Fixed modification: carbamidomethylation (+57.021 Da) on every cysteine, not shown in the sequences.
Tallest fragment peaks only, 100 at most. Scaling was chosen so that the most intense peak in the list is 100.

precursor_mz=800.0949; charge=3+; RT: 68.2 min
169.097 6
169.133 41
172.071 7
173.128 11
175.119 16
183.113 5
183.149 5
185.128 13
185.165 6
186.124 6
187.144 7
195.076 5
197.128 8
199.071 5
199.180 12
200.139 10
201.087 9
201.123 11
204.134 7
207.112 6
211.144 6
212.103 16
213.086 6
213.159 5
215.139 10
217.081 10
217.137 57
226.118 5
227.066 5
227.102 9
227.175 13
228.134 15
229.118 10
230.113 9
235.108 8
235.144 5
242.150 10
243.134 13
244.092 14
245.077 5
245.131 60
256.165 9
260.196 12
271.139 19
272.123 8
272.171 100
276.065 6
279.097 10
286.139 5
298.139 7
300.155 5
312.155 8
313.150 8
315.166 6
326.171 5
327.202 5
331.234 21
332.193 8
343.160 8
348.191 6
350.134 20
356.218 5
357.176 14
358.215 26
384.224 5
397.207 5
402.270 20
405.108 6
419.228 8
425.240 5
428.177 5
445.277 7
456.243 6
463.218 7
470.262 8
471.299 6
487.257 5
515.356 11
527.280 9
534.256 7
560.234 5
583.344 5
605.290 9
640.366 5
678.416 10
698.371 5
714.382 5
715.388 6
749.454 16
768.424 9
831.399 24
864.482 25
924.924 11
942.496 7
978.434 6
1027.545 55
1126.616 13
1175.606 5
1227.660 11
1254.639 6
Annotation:
- 217.137: a2
- 245.131: b2
- 256.165: IAA internal
- 260.196: y2
- 331.234: y3
- 343.160: NLD internal
- 348.191: AYI internal
- 350.134: YDA internal
- 356.218: ILE internal
- 357.176: LEN internal
- 358.215: b3
- 402.270: y4
- 419.228: AYIA internal
- 463.218: DAYI internal
- 470.262: ILEN internal
- 471.299: b4
- 487.257: MILE internal
- 515.356: y5
- 678.416: y6
- 714.382: b6
- 749.454: y7
- 864.482: y8
- 942.496: b8
- 1027.545: y9
- 1126.616: y10
- 1227.660: y11
- 1254.639: b11-H2O
Best match: LMILENLDTQTVYDAYIAALK, probability 0.99
Modifications: none; Elemental formula: C109H176N24O34S; Calculated monoisotopic mass: 2397.2501 Da; Intensity explained: 39%; Bond coverage: 15 of 20; Source protein: HDOD domain protein (RIL182_01055, C7G6L0); Residues: 379-399; Neutral mass: 2397.263 Da; Order not fixed by the main ion series: L1-M2, E5-N6, L7-D8, T9-Q10, L20-K21

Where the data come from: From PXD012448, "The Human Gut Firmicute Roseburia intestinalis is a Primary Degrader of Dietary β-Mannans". Organism(s): Roseburia intestinalis L1-82. Recorded for this sample: strain: L1-82; genome: PRJNA30005; medium: YCFA with 0.5% glucose; time: mid-exponential phase. For digestion, trypsin was used. Mass spectrometer Q Exactive, fragmentation HCD.